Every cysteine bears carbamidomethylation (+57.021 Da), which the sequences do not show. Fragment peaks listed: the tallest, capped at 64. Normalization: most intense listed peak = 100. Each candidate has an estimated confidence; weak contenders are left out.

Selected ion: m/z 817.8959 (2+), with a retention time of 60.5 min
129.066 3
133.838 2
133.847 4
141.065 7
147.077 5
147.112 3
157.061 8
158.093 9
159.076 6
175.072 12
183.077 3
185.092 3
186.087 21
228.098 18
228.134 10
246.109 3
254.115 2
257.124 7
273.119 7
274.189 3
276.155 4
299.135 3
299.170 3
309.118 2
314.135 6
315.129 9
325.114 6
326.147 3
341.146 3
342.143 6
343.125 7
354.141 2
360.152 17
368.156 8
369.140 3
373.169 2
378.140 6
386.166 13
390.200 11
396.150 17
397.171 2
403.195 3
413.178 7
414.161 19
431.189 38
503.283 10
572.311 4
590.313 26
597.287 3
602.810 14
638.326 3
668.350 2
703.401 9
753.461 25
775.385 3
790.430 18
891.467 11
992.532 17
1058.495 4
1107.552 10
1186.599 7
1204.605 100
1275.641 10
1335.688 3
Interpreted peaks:
ion	m/z
y_11	1204.605
b_5	431.189
y_5	590.313
internal AN	186.087
b_5-17	414.161
b_3-18	228.098
y_7	790.430
b_4	360.152
y_9	992.532
y_11^2	602.810
b_2	175.072
y_3	390.200
y_12	1275.641
internal LN	228.134
y_10	1107.552
y_4	503.283
internal AN-28	158.093
y_6	703.401
b_2-18	157.061
y_11-18	1186.599
b_4-17	343.125
b_5-18	413.178
internal SAN	273.119
internal SA-18	141.065
internal ANA	257.124
b_4-18	342.143
internal PDT	314.135
internal SA	159.076
a_2	147.077
y_2	276.155
y_5-18	572.311
y_1	147.112
b_3	246.109
a_5	403.195
y_12^2	638.326
y_3-17	373.169
Proposed peptide: SSANAPDTTSLSLNEK, secure, 99%
Formula: C66H111N19O29 | Monoisotopic mass: 1633.7795 Da | Matched intensity: 75% | Bond coverage: 13 of 15 | Protein: Dynamin N-terminal domain-containing protein (NEMVEDRAFT_v1g171246, A7SJH7) | Protein positions: 8-23 | Protein's organism: Nematostella vectensis | Order not shown by the fragments: none

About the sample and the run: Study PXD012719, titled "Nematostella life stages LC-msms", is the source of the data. Source species: Nematostella vectensis. Digestion was done with trypsin. Instrument = Q Exactive; fragmentation = HCD.